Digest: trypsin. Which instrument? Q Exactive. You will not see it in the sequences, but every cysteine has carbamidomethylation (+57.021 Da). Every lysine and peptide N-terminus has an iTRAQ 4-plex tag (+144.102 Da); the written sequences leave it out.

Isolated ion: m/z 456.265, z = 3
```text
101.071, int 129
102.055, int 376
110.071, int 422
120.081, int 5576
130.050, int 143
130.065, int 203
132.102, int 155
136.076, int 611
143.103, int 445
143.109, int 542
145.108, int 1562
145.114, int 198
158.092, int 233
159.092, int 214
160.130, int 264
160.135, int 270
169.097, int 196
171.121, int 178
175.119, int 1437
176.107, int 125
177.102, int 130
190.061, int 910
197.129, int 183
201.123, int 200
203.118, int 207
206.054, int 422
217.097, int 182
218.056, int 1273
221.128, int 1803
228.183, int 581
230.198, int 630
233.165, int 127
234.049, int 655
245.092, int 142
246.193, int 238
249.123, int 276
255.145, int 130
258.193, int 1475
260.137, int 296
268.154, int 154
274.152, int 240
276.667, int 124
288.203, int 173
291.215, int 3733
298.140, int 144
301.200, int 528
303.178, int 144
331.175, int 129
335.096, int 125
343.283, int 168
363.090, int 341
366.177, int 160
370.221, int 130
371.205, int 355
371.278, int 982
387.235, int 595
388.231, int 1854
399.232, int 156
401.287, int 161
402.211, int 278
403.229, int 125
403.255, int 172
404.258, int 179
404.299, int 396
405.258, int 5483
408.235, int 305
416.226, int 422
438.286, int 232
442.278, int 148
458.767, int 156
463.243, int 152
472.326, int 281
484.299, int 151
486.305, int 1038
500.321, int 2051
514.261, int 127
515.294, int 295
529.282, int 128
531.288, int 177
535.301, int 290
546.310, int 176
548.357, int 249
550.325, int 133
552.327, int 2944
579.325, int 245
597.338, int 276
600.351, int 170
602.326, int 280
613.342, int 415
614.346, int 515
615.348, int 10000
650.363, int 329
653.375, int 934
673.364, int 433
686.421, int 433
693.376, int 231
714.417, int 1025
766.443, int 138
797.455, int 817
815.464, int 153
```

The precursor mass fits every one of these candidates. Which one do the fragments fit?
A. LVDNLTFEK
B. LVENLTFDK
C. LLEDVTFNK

LLEDVTFNK (C). Matched b and y ions: 2 for A, 4 for B and 11 for C.

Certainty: 0.99
Peak assignments: b4 = 615.35, immonium F = 120.08, y2 = 405.26, y1 = 291.22, y3 = 552.33, b3 = 500.32, y2-NH3 = 388.23, internal TF-CO = 221.13, whole tag = 145.11, b1 = 258.19, b5 = 714.42, b2 = 371.28, y4 = 653.38, b6-H2O = 797.46, a1 = 230.20, a5 = 686.42, immonium E = 102.06, y3-NH3 = 535.30, a3 = 472.33, internal TF = 249.12, b4-H2O = 597.34, internal VT = 201.12, a2 = 343.28, y3-NH3²⁺ = 268.15, b6 = 815.46, y3²⁺ = 276.67